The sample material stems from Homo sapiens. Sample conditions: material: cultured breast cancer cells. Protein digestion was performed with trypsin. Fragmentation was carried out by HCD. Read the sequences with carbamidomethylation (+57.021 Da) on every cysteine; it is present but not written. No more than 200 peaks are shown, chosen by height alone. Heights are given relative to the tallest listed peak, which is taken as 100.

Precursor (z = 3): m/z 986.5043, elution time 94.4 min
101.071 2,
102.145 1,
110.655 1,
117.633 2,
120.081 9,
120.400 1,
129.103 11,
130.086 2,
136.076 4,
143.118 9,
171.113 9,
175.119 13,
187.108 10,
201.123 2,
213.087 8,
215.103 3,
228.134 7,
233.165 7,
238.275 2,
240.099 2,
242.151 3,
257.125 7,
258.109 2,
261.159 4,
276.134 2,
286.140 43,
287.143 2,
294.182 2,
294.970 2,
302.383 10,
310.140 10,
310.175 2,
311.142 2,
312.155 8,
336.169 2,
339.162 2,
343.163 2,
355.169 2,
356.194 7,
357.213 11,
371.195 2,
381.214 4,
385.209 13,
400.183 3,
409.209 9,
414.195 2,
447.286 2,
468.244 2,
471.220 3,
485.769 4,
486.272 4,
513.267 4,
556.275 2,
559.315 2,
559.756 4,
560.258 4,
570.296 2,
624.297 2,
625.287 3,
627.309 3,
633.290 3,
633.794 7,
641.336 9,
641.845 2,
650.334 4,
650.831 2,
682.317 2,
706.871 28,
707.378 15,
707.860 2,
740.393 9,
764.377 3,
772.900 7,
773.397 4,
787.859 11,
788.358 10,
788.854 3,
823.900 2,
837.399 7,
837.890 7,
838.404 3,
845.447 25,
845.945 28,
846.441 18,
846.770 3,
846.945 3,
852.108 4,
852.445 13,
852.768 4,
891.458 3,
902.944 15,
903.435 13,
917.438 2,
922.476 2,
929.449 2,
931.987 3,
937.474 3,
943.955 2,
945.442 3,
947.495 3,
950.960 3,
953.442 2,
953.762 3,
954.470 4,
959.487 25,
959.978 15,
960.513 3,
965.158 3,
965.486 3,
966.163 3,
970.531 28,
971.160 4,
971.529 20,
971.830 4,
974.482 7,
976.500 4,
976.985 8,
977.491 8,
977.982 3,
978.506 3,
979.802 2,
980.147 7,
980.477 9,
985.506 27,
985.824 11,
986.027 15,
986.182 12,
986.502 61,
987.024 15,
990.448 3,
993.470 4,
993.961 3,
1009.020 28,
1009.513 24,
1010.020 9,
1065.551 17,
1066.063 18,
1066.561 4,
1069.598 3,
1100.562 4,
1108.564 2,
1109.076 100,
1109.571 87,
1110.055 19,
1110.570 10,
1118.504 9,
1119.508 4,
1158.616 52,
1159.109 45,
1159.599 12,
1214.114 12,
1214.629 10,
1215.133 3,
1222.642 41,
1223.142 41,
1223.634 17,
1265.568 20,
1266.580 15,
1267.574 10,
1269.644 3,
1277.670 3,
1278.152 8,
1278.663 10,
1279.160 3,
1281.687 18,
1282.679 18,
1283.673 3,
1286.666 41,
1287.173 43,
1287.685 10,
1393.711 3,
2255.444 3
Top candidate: GIDVQQVSLVINYDLPTNRENYIHR via the M+1 peak
Confidence in the match: fairly high
Also possible: none close
PTMs: none
Theoretical neutral mass: 2955.5203 Da
Matched intensity: 52%
Backbone bonds with an ion: 14 of 24
Observed mass: 2956.491 Da (M+1 peak)
Identified fragments: Imm-Q (101.071), Imm-Y (136.076), a2 (143.118), b2 (171.113), y1 (175.119), int(VS) (187.108), int(SL) (201.123), int(DV) (215.103), int(VQ) (228.134), int(QQ) (257.125), b3 (286.140), b3 iso1 (287.143), int(DVQ) (343.163), int(VQQ) (356.194), a4 (357.213), b4 (385.209), int(DVQQ) (471.220), b5 (513.267), b6-NH3 (624.297), b6 (641.336), y10++ (650.334), y10++ iso1 (650.831), y11++ (706.871), y11++ iso1 (707.378), b7 (740.393), y12++ (764.377), y13-NH3++ (837.399), y14++ (902.944), y15-NH3++ (950.960), y15++ (959.487), p+++ (986.182), y16++ (1009.020), y16++ iso1 (1009.513), y16++ iso2 (1010.020), y17++ (1065.551), y18-NH3++ (1100.562), y18++ (1109.076), y18++ iso1 (1109.571), y19++ (1158.616), y19++ iso1 (1159.109), y20-NH3++ (1214.114), y20++ (1222.642), y20++ iso1 (1223.142), y20++ iso2 (1223.634), y21-H2O++ (1277.670), y21-NH3++ (1278.152), y21-NH3++ iso1 (1278.663), y21-NH3++ iso2 (1279.160), y21++ (1286.666), y21++ iso1 (1287.173), y21++ iso2 (1287.685), y23++ (1393.711)